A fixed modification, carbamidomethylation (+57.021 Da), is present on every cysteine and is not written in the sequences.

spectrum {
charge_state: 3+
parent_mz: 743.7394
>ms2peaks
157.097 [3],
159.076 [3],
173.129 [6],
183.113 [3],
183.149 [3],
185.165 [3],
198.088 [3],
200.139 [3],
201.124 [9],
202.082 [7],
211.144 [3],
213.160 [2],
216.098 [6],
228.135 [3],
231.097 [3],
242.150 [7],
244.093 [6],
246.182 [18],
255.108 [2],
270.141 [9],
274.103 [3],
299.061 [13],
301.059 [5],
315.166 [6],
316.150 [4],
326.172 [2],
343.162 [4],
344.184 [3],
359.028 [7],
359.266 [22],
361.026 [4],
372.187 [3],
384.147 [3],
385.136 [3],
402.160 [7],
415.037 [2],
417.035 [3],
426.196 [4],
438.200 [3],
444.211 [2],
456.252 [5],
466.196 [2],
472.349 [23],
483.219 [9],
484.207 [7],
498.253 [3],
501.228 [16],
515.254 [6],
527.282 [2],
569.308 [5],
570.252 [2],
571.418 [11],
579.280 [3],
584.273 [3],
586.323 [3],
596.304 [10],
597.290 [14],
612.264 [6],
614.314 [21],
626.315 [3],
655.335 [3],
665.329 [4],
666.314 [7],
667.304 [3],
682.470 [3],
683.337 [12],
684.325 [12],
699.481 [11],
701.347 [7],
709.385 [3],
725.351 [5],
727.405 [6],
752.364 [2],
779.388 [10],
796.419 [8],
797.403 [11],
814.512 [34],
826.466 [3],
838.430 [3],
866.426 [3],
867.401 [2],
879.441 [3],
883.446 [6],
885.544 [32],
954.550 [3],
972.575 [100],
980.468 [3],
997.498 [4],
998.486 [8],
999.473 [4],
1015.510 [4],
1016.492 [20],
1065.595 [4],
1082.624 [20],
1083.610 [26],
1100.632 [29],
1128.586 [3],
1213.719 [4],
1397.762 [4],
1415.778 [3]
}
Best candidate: VGNTELSISNLQSADQVLLVK as its M+1 isotope 0.60 / VGNTELSISN(deam)LQSADQVLLVK 0.25
From protein: T9SS sorting signal type C domain-containing protein (SAMN05444388_1341, A0A1M5WDX0)
Position in protein: 426-446
Precursor neutral mass: 2228.196 Da (M+1 peak)
Peak annotations (top candidate):
b2	157.097
int. SA	159.076
int. LS-CO	173.129
int. LS-H2O	183.113
int. VL-CO	185.165
int. NT-H2O	198.088
int. NL-CO	200.139
int. LS	201.124
int. SN	202.082
int. VL	213.160
int. NT	216.098
int. NL	228.135
int. TE	231.097
int. LQ	242.150
int. DQ	244.093
y2	246.182
int. SAD	274.103
int. ISN	315.166
int. TEL-H2O	326.172
int. DQV	343.162
int. TEL	344.184
y3	359.266
b4	372.187
int. GNTE	402.160
y4	472.349
b5-H2O	483.219
b5-NH3	484.207
b5	501.228
y5	571.418
a6	586.323
b6-H2O	596.304
b6-NH3	597.290
b6	614.314
b7-H2O	683.337
b7-NH3	684.325
y6	699.481
b7	701.347
b8-H2O	796.419
b8-NH3	797.403
y7	814.512
b9-H2O	883.446
y8	885.544
y9-H2O	954.550
y9	972.575
b10-H2O	997.498
b10-NH3	998.486
b10	1015.510
y10-H2O	1082.624
y10-NH3	1083.610
y10	1100.632
b11	1128.586
y11	1213.719
y13-NH3	1397.762

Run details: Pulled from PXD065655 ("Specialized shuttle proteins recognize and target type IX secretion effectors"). The sample comes from Flavobacterium johnsoniae. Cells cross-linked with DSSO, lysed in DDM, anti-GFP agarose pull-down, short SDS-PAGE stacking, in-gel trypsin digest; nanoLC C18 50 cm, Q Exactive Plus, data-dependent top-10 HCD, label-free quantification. The digestion used trypsin. The mass spectrometer used for acquisition was Q Exactive Plus. Note that fragments of known charge are reported as if singly charged.